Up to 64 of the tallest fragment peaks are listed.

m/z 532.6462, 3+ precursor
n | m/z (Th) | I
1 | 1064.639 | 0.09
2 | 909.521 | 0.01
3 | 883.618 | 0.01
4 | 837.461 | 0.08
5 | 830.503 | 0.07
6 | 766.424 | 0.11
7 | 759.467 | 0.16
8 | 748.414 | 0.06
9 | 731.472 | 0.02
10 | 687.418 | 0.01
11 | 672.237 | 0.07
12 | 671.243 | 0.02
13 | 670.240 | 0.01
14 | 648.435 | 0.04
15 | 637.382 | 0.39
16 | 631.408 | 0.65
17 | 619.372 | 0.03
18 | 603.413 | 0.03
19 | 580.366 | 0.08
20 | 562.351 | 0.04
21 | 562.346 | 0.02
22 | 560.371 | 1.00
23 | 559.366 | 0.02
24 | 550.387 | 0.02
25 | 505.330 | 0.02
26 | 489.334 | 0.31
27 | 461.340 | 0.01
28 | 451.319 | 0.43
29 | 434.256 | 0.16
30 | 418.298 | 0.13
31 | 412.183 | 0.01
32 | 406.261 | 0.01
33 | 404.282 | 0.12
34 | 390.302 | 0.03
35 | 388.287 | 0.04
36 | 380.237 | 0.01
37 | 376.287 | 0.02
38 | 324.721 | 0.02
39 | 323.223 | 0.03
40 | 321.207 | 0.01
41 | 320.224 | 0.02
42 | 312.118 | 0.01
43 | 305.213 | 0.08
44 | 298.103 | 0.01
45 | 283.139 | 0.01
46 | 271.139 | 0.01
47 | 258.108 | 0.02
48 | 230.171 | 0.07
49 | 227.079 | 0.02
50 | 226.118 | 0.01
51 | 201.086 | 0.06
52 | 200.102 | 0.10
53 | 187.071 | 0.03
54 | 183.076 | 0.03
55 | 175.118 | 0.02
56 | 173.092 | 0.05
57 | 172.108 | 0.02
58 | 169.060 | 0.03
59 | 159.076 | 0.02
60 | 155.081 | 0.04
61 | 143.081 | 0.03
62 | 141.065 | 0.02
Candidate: [TMTpro]-LAAAQAEGEK[TMTpro] (prob. 0.99)
PTMs: a TMTpro tag on the N-terminus and a TMTpro tag on K10; Elemental formula: C57[13C]14H120N14[15N]4O22; Precursor mass error: -0.5 ppm; Explained intensity: 80%; Bonds covered: 9 of 9; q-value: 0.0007; Precursor neutral mass: 1594.917 Da
What each peak is: internal AA 143.081, internal EG-CO 159.076, internal EG-H2O 169.060, internal AQ-CO 172.108, internal AE-CO 173.092, internal AE-H2O 183.076, internal EG 187.071, internal AQ 200.102, internal AE 201.086, internal AEG 258.108, internal AAQ 271.139, tag ion 305.213, a1 390.302, b1 418.298, y1 451.319, a2 461.340, b2 489.334, b3 560.371, y2-H2O 562.351, y2 580.366, a4 603.413, y3-H2O 619.372, b4 631.408, y3 637.382, a5 731.472, y4-H2O 748.414, b5 759.467, y4 766.424, b6 830.503, y5 837.461

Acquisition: Protein cleavage by trypsin. Source instrument: Orbitrap Exploris 480. Processing: isotope clusters collapsed and converted to charge 1; other peaks left as measured.